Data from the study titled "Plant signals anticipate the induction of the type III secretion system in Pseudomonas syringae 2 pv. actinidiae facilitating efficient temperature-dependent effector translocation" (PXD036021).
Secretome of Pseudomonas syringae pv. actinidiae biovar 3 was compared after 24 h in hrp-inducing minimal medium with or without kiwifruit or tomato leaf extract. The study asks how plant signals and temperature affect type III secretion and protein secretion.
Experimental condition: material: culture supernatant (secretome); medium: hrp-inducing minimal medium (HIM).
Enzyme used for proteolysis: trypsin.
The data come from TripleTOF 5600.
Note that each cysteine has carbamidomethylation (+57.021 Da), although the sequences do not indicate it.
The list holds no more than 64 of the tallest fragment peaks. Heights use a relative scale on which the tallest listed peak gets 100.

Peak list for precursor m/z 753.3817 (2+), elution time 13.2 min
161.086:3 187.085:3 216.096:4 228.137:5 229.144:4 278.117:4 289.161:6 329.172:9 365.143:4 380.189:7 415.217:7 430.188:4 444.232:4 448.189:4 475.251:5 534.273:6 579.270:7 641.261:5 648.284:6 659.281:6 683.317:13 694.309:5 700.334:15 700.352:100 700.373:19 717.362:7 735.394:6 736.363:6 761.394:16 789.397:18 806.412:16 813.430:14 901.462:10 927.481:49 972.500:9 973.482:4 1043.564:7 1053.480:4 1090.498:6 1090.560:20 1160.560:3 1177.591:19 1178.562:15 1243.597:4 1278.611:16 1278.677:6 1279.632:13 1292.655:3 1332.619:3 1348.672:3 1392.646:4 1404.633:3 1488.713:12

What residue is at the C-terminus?
Arginine (R).

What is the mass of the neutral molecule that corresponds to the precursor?
1504.749 Da, which is the difference m/z − 1.00728 multiplied by 2.

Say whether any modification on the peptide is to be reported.
None.

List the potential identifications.
  LNTSYNLPGAWNR (99%)

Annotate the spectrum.
int. NT 216.096
b2 228.137
y2 289.161
int. SYN 365.143
b5 579.270
y6-NH3 683.317
y6 700.352
b7 806.412
y7 813.430
y8 927.481
y9 1090.560
y10-NH3 1160.560
y10 1177.591
y11 1278.611
y12 1392.646

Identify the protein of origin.
TonB-dependent siderophore receptor (BW686_25765, A0A244EJF9), residues 652 to 664 (not unique: other genes encoding it, 6).